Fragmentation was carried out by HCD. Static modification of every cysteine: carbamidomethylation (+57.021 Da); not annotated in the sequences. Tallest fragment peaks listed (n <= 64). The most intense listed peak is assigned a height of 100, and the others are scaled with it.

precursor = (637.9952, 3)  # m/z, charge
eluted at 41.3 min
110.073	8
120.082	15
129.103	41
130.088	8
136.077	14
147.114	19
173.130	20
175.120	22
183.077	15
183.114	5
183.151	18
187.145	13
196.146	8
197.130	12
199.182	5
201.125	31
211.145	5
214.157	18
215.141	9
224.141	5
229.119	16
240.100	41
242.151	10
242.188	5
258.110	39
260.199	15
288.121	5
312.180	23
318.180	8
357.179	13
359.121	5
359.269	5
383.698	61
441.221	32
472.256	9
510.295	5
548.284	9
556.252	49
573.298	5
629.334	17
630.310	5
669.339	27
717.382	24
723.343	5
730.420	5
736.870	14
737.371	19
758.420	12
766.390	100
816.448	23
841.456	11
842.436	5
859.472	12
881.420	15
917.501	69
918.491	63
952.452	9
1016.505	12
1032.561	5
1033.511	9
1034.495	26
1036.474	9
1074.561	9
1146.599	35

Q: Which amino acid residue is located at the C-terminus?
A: It is arginine (R).

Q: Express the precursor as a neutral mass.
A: From (m/z − 1.00728) × 3 we get 1910.964 Da.

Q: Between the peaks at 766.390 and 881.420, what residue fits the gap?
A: Observed 115.030, residue mass 115.027, matched to aspartate (D).

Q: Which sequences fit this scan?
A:
1. LDYRPLTTADPIDEHR - 0.99

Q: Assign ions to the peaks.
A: y1 (175.120), y2 (312.180), y3 (441.221), y4 (556.252), y5 (669.339), y6 (766.390), y6++ (383.698), y7 (881.420), y8 (952.452), y14++ (842.436), b2 (229.119), b4 (548.284), b6 (758.420), b7 (859.472), b10 (1146.599), y9-NH3 (1036.474), b7-H2O (841.456), b8-NH3++ (472.256), a2 (201.125), internal PL-CO (183.151), internal LT-CO (187.145), internal LT-H2O (197.130), internal PL (211.145), internal LT (215.141), internal TAD (288.121), immonium H (110.073), immonium Y (136.077)